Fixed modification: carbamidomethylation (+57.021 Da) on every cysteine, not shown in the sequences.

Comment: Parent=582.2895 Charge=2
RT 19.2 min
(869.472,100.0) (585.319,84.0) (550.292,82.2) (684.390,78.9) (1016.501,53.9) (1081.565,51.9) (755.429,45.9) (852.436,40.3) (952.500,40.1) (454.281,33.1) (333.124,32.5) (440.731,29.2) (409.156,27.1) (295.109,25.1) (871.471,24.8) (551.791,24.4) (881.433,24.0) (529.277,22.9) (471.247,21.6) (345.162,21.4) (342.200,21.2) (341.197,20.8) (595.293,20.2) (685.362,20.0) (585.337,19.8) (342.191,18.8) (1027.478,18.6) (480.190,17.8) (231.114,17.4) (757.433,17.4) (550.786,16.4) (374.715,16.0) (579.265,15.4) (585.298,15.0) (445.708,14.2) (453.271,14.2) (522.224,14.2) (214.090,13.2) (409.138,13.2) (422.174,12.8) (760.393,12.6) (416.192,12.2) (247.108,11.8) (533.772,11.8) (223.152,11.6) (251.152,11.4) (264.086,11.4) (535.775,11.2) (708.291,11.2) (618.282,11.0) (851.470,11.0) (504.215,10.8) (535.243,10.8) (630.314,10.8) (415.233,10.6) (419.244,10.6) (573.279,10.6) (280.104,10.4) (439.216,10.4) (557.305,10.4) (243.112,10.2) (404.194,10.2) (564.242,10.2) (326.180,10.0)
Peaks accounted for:
341.20,y3
454.28,y4
585.32,y5
684.39,y6
755.43,y7
869.47,y8
1016.50,y9
295.11,b2
409.16,b3
480.19,b4
579.27,b5
852.44,y8-NH3
231.11,b2-CH4SO
416.19,b4-CH4SO
550.29,precursor-CH4SO²⁺
573.28,precursor-H2O²⁺
333.12,internal-M[Oxidation]NA
439.22,internal-MLHG
Call: FM[Oxidation]NAVMLHGK, 99%
Molecular formula: C51H82N14O13S2
Calculated monoisotopic mass: 1162.5627 Da
Precursor mass error: +1.5 ppm
Matched intensity: 48%
Cleavages seen: 7 of 9
Organism: Brucella abortus

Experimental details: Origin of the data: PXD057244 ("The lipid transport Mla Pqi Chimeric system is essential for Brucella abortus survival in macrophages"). Sample origin: Brucella abortus. Conditions of this sample: material: cell lysate; extract: Strep-tag affinity pull-down of MpcA (MagStrep XT beads). Proteolysis was carried out with trypsin. Analysis was carried out on timsTOF Pro.